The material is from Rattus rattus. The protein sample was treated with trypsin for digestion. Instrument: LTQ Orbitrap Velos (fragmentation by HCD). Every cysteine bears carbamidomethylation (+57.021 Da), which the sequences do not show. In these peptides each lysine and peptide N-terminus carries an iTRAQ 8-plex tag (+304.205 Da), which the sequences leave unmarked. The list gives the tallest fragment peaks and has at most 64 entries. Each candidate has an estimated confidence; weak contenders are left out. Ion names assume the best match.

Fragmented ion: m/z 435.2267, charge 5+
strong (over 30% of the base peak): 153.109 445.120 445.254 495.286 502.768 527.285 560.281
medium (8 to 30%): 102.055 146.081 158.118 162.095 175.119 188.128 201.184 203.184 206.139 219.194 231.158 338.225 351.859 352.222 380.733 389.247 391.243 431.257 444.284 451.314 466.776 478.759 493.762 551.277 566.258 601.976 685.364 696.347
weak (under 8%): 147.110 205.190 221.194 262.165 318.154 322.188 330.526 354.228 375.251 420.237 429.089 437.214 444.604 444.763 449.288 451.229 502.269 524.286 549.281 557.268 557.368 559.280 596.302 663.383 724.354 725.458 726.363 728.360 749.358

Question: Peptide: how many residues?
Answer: The peptide has 13 residues.

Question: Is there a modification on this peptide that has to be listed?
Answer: Yes, it is modified: oxidation on M12.

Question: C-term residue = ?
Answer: Lysine, K.

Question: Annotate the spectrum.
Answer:
* 451.31 = y1
* 478.76 = y5^2
* 527.29 = y6^2
* 351.86 = y6^3
* 231.16 = b1^2
* 352.22 = b3^2
* 380.73 = b4^2
* 445.25 = b5^2
* 502.77 = b6^2
* 560.28 = b7^2
* 495.29 = y6-CH4SO^2
* 557.37 = b2-NH3
* 493.76 = b6-H2O^2
* 551.28 = b7-H2O^2
* 102.06 = imm. E

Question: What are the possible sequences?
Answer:
1. RLEGEDDPDRSM(+15.99)K [99%]

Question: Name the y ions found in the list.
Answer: y1, y5 and y6.

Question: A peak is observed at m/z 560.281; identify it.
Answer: m/z 560.281, ion b7^2, the first 7 residues (RLEGEDD), charge 2+.

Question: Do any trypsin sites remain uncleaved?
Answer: It contains 2, located after R1 and R10.

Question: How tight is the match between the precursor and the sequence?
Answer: The expected m/z is 435.2293, making the error -6.0 ppm.